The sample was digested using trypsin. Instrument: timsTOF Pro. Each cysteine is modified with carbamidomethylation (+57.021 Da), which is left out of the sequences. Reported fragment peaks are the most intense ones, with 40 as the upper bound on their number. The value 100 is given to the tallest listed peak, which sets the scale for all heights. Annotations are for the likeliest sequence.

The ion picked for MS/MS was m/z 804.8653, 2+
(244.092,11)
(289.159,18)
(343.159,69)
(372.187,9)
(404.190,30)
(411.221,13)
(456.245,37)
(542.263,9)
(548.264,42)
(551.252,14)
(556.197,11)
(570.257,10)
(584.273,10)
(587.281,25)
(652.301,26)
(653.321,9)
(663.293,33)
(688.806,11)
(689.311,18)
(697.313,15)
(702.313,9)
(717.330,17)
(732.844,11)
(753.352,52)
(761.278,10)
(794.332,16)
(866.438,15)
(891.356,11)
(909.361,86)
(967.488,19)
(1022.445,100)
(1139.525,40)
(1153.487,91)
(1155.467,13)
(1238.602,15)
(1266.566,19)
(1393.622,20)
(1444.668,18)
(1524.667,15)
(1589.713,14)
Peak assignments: y5 (548.264), y6 +D (663.293), y7 +M (794.332), y8 +D (909.361), y9 +L (1022.445), y10 +M (1153.487), y11 +L (1266.566), b3 +VDQ (343.159), b4 +L (456.245), b5 +M (587.281), y3-H2O (372.187), y8-H2O (891.356), y12-H2O^2 (688.806), y12-NH3^2 (689.311), b5-NH3 (570.257), internal-DQ (244.092)
Best hit: VDQLMLDMDGTENK
Assignment confidence: secure
Lower-ranked matches: none
PTMs: none; Chemical formula: C65H109N17O26S2; Mass error: -0.7 ppm; Backbone bonds with an ion: 7 of 13